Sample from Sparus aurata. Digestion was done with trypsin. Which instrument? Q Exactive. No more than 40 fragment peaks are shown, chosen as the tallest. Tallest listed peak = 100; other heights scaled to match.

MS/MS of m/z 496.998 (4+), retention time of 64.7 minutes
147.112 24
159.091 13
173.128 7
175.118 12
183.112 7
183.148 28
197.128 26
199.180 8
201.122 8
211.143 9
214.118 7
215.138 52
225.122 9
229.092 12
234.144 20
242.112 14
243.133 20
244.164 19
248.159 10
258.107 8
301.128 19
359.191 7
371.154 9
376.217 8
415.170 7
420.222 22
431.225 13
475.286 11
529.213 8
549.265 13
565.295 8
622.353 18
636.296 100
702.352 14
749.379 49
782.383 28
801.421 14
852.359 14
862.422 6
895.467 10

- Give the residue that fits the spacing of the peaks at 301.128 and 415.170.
  The gap amounts to 114.042; the matching residue is asparagine (N) at residue mass 114.043.

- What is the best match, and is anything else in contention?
  1. YHNNSQVNNIVHSSFPK - almost certain, 99%

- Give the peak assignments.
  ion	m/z
y1	147.112
y2	244.164
y5	565.295
y6	702.352
y7	801.421
b2	301.128
b3	415.170
b4	529.213

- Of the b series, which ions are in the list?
  b2, b3 and b4.

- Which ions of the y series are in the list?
  y1, y2, y5, y6 and y7.

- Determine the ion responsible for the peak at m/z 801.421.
  m/z 801.421 is due to y7, that is, the last 7 residues (VHSSFPK), charge 1+.

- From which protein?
  WASP like actin nucleation promoting factor (WASL, A0A671Z227), residues 171 to 187.